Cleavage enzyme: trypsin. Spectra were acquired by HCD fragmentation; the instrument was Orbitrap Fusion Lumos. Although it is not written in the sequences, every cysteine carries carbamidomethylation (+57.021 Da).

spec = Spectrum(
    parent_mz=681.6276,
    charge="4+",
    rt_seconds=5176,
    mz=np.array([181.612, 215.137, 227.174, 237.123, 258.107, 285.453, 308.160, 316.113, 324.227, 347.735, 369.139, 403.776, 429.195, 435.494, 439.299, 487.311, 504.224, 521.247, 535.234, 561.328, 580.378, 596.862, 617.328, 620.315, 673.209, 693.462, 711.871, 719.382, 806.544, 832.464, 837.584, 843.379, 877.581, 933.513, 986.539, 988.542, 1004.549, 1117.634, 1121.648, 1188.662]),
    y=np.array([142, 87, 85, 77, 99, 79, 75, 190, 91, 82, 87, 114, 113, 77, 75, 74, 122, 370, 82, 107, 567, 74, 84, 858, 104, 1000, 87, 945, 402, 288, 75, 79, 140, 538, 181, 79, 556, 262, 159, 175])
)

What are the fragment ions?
[(521.247, "y(4)"), (620.315, "y(5) +V"), (719.382, "y(6) +V"), (832.464, "y(7) +L"), (933.513, "y(8) +T"), (1004.549, "y(9) +A"), (1117.634, "y(10) +L"), (1188.662, "y(11) +A"), (580.378, "b(6)"), (693.462, "b(7) +I"), (806.544, "b(8) +I"), (403.776, "b(8)^2"), (877.581, "b(9) +A"), (1121.648, "b(11) +ED"), (561.328, "b(11)^2"), (504.224, "y(4)-NH3"), (986.539, "y(9)-H2O"), (215.137, "int. TL"), (227.174, "int. LL"), (258.107, "int. GEA"), (316.113, "int. AED"), (324.227, "int. PLL"), (429.195, "int. IAED")]

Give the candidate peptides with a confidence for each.
1. AGKPLLIIAEDVEGEALATLVVNTMR (99%)

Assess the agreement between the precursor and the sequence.
Calculated m/z 681.6308 implies an error of -4.6 ppm.

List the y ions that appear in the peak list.
y4, y5, y6, y7, y8, y9, y10 and y11.

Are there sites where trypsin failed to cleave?
No missed cleavages.

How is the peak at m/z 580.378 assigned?
The peak at m/z 580.378 is assigned to b(6), which represents the first 6 residues (AGKPLL), charge 1+.